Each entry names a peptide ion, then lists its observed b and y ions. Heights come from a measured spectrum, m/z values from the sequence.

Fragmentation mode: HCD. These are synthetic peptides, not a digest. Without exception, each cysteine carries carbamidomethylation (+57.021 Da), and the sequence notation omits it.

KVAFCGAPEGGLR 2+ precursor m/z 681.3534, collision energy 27
mz=1233.60 int=314 "y12",
mz=1187.59 int=39 "b12",
mz=1134.54 int=999 "y11",
mz=1074.50 int=21 "b11",
mz=1063.50 int=494 "y10",
mz=960.46 int=113 "b9",
mz=916.43 int=642 "y9",
mz=756.40 int=534 "y8",
mz=734.37 int=230 "b7",
mz=699.38 int=112 "y7",
mz=663.33 int=21 "b6",
mz=628.34 int=571 "y6",
mz=617.31 int=78 "y12^2",
mz=606.31 int=102 "b5",
mz=567.77 int=42 "y11^2",
mz=532.25 int=69 "y10^2",
mz=458.72 int=40 "y9^2",
mz=446.28 int=141 "b4",
mz=402.25 int=205 "y4",
mz=299.21 int=173 "b3",
mz=228.17 int=172 "b2",
mz=175.12 int=65 "y1"

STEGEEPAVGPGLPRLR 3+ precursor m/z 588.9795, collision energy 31
mz=1132.69 int=4 "y11",
mz=964.61 int=4 "y9",
mz=900.39 int=4 "b9",
mz=865.54 int=34 "y8",
mz=839.45 int=6 "y16^2",
mz=808.52 int=18 "y7",
mz=788.93 int=611 "y15^2",
mz=724.40 int=754 "y14^2",
mz=695.89 int=147 "y13^2",
mz=633.24 int=6 "b6",
mz=631.37 int=309 "y12^2",
mz=566.85 int=999 "y11^2",
mz=541.36 int=17 "y4",
mz=518.32 int=51 "y10^2",
mz=504.19 int=11 "b5",
mz=482.81 int=65 "y9^2",
mz=433.27 int=154 "y8^2",
mz=404.76 int=25 "y7^2",
mz=375.15 int=16 "b4",
mz=318.13 int=17 "b3",
mz=288.20 int=3 "y2",
mz=189.09 int=111 "b2",
mz=175.12 int=29 "y1"

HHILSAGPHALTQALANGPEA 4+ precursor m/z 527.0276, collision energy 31
mz=895.48 int=77 "b18^2",
mz=866.97 int=36 "b17^2",
mz=809.94 int=145 "b16^2",
mz=774.43 int=253 "b15^2",
mz=717.88 int=999 "b14^2",
mz=716.38 int=39 "b7",
mz=682.37 int=459 "b13^2",
mz=671.34 int=25 "y7",
mz=659.36 int=38 "b6",
mz=618.34 int=281 "b12^2",
mz=597.32 int=477 "b18^3",
mz=588.33 int=32 "b5",
mz=567.81 int=271 "b11^2",
mz=558.25 int=44 "y6",
mz=511.27 int=253 "b10^2",
mz=501.29 int=61 "b4",
mz=487.21 int=26 "y5",
mz=478.92 int=115 "b14^3",
mz=475.75 int=138 "b9^2",
mz=412.56 int=23 "b12^3",
mz=407.22 int=37 "b8^2",
mz=388.21 int=111 "b3",
mz=358.70 int=27 "b7^2",
mz=316.15 int=205 "y3",
mz=294.67 int=34 "b5^2",
mz=275.13 int=335 "b2",
mz=251.15 int=72 "b4^2",
mz=219.10 int=24 "y2"

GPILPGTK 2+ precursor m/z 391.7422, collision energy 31
mz=725.46 int=3 "y7",
mz=628.40 int=213 "y6",
mz=515.32 int=359 "y5",
mz=478.30 int=3 "b5",
mz=402.23 int=999 "y4",
mz=381.25 int=15 "b4",
mz=363.23 int=108 "y7^2",
mz=305.18 int=104 "y3",
mz=268.17 int=175 "b3",
mz=248.16 int=91 "y2",
mz=201.62 int=6 "y4^2",
mz=155.08 int=499 "b2",
mz=147.11 int=50 "y1"

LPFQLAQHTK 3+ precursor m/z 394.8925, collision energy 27
mz=972.53 int=263 "y8",
mz=825.46 int=434 "y7",
mz=697.40 int=782 "y6",
mz=670.39 int=24 "b6",
mz=599.36 int=58 "b5",
mz=584.32 int=613 "y5",
mz=535.29 int=999 "y9^2",
mz=513.28 int=251 "y4",
mz=486.77 int=440 "y8^2",
mz=486.27 int=430 "b4",
mz=468.26 int=17 "b8^2",
mz=413.23 int=102 "y7^2",
mz=385.22 int=330 "y3",
mz=358.21 int=20 "b3",
mz=349.20 int=73 "y6^2",
mz=292.66 int=42 "y5^2",
mz=248.16 int=211 "y2",
mz=211.14 int=112 "b2",
mz=193.11 int=23 "y3^2",
mz=147.11 int=115 "y1"

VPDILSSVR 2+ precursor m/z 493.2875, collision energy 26
mz=886.50 int=119 "y8",
mz=789.45 int=215 "y7",
mz=712.39 int=4 "b7",
mz=674.42 int=84 "y6",
mz=625.36 int=4 "b6",
mz=561.34 int=177 "y5",
mz=538.32 int=18 "b5",
mz=448.25 int=162 "y4",
mz=443.75 int=999 "y8^2",
mz=425.24 int=39 "b4",
mz=361.22 int=35 "y3",
mz=312.16 int=43 "b3",
mz=274.19 int=5 "y2",
mz=197.13 int=47 "b2",
mz=175.12 int=16 "y1"

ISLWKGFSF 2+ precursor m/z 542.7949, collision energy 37
mz=971.50 int=166 "y8",
mz=919.50 int=43 "b8",
mz=884.47 int=84 "y7",
mz=771.38 int=262 "y6",
mz=585.30 int=470 "y5",
mz=253.12 int=95 "y2",
mz=201.12 int=213 "b2",
mz=166.09 int=999 "y1"

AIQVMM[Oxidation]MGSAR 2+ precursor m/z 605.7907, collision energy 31
mz=1026.45 int=430 "y9",
mz=898.39 int=721 "y8",
mz=799.33 int=999 "y7",
mz=690.33 int=24 "b6",
mz=668.29 int=440 "y6",
mz=521.25 int=499 "y5",
mz=513.73 int=29 "y9^2",
mz=449.70 int=26 "y8^2",
mz=412.26 int=128 "b4",
mz=400.17 int=156 "y7^2",
mz=390.21 int=418 "y4",
mz=334.65 int=69 "y6^2",
mz=333.19 int=94 "y3",
mz=313.19 int=920 "b3",
mz=246.16 int=73 "y2",
mz=185.13 int=462 "b2",
mz=175.12 int=270 "y1"